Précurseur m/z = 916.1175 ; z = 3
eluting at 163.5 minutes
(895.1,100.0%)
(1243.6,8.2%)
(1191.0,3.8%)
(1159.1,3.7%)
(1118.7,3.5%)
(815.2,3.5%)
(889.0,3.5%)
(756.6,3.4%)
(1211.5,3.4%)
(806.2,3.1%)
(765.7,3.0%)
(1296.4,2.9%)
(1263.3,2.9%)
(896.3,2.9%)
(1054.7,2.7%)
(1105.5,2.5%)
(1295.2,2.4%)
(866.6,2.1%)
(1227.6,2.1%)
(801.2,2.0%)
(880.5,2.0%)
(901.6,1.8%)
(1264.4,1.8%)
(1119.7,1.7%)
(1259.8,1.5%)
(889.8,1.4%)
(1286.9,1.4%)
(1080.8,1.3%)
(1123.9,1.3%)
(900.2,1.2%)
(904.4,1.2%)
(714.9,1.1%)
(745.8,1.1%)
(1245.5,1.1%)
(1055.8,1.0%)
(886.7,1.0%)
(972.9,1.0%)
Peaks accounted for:
y9: 1118.7
b10++: 765.7
b11++ +V: 815.2
b18++: 1243.6
y9 isotope: 1119.7
Peptide: [+229.1629]-HGWEELVYYTVPLIQEM[+15.9949]ESR plus a sodium ion in place of a proton (+21.982 Da), site not determined, probability 0.30

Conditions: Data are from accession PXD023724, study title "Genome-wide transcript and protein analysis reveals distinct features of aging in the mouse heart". Species: Mus musculus. Whole hearts lysed in SDS buffer, reduced/alkylated, methanol/chloroform precipitated, Lys-C/trypsin digested, TMT 10-plex labelled, basic reversed-phase fractionated into 24 fractions, LC-MS/MS on Orbitrap Fusion. Sample conditions: strain: Diversity Outbred; material: heart; mixed in run: 10 mice of ages 6, 12 and 18 months, both sexes. The protein sample was treated with trypsin for digestion. Mass spectrometer: Orbitrap Fusion. Fragmentation method: CID. Fragment tolerance: 0.5 m/z.